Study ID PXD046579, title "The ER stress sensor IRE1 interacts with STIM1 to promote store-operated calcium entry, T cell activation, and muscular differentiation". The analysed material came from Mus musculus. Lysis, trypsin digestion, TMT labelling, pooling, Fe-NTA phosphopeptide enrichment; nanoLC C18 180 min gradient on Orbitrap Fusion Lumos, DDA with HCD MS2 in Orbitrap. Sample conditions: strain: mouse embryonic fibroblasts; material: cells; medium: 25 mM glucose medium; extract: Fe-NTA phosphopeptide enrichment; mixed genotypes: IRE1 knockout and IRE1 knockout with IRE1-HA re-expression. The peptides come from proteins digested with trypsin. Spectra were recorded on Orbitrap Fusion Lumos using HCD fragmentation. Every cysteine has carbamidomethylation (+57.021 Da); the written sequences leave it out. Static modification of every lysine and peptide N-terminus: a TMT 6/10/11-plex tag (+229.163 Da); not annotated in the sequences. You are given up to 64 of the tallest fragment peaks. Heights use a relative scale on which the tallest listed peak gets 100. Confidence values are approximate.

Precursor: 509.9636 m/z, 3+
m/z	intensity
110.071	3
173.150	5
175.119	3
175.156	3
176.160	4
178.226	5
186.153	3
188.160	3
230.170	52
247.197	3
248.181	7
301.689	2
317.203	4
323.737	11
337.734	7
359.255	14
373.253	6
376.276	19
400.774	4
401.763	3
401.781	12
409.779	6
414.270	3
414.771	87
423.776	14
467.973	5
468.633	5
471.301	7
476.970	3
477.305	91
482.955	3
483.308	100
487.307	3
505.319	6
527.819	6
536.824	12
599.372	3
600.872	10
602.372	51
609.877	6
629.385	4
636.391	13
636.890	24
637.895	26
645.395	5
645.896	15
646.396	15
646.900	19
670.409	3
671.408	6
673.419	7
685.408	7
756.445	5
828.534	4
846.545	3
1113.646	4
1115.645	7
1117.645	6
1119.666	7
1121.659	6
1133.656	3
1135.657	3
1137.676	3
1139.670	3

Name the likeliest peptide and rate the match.
SKAT[+79.9663]PEK (firm)

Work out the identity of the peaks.
376.276: y1 +K | 505.319: y2 +E | 602.372: y3 +P | 301.689: y3 2+ | 317.203: b1 +S | 337.734: b2 2+ +K | 373.253: b3 2+ +A | 487.307: y2-H2O | 685.408: y4-H3PO4 | 756.445: y5-H3PO4 | 828.534: b4-H3PO4 | 414.771: b4-H3PO4 2+ | 527.819: b6-H3PO4 2+ | 477.305: precursor-H3PO4 3+ | 230.170: intact tag

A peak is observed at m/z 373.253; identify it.
It is b3 2+ at m/z 373.253: the first 3 residues (SKA), charge 2+.

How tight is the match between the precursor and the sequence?
Computed m/z 509.9632, giving +0.8 ppm error.

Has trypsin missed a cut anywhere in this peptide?
Missed cleavage count: 1; located after K2.